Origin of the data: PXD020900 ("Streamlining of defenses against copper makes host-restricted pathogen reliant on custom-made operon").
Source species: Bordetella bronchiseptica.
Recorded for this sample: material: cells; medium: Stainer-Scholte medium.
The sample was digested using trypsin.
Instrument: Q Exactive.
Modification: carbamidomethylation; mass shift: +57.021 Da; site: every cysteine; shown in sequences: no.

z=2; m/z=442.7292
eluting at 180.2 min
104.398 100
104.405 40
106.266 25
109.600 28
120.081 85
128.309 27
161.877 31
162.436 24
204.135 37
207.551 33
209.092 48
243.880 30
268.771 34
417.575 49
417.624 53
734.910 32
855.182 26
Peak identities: 120.081 (immonium F), 204.135 (y2), 209.092 (b2)
Best hit: [-17.0265]-QPFDPLGK 90%
Modified residues: cyclisation to pyroglutamate on the N-terminus
Molecular formula: C42H61N9O12
Monoisotopic mass: 883.4440 Da
Error: -0.1 ppm
Organism: Bordetella bronchiseptica